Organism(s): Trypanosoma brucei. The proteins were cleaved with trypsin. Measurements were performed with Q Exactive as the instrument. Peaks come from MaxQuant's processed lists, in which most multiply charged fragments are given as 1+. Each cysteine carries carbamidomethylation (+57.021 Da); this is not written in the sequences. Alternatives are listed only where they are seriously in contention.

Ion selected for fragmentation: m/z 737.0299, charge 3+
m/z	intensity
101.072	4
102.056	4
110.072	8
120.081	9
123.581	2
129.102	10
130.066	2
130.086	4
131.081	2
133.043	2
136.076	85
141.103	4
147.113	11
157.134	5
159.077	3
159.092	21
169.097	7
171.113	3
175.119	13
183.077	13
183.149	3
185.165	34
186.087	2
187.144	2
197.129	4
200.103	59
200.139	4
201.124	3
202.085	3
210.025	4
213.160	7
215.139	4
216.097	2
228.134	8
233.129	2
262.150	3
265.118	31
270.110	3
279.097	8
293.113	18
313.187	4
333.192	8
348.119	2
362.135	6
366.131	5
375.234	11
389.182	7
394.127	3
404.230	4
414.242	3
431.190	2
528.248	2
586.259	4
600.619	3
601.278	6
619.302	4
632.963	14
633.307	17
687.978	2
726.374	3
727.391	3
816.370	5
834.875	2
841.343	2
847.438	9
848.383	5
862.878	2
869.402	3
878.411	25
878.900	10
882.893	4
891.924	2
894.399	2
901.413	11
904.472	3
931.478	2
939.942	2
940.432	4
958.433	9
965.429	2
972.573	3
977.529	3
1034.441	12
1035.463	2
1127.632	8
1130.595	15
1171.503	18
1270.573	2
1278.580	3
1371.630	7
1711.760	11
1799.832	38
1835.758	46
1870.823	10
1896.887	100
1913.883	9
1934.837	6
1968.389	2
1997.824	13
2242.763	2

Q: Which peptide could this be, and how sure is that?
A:
* AQLPPAFDVVHWNDEDISR: 0.99

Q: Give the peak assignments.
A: 1896.887 -> y16; 200.103 -> b2; 1799.832 -> y15; 159.092 -> immonium W; 1171.503 -> y9; 632.963 -> y16+++; 183.077 -> b2-NH3; 175.119 -> y1; 1034.441 -> y8; 375.234 -> y3; 120.081 -> immonium F; 110.072 -> immonium H; 848.383 -> y7; 816.370 -> y13++; 101.072 -> immonium Q; 102.056 -> immonium E; 313.187 -> b3; 619.302 -> y5; 940.432 -> y16-NH3++; 586.259 -> y9++; 262.150 -> y2; 431.190 -> internal PAFD; 891.924 -> y15-NH3++; 1270.573 -> y10; 939.942 -> y16-H2O++